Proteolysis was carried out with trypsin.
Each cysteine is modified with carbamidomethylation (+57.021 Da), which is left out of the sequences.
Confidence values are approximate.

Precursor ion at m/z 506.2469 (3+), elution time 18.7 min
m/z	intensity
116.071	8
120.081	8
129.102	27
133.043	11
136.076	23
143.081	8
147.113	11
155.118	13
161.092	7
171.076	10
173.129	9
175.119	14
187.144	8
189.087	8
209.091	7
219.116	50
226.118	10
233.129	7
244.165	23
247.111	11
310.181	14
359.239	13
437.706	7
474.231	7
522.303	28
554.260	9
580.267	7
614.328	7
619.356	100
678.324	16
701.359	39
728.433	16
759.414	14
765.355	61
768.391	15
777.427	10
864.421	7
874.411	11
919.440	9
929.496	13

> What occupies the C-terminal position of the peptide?
R, arginine.

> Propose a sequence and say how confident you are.
NKSSYCGTPYLAR
Probability: 99%

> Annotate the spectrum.
133.043 is imm. C(cam) | 136.076 is imm. Y | 175.119 is y1 | 226.118 is b2-17 | 310.181 is y5^2 | 359.239 is y3 | 522.303 is y4 | 580.267 is b5 | 619.356 is y5 | 759.414 is y7-18 | 777.427 is y7 | 919.440 is y8-18

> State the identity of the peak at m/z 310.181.
The peak at m/z 310.181 is the ion y5^2, which here means the last 5 residues (PYLAR), charge 2+.

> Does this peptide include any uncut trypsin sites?
1 missed: after K2.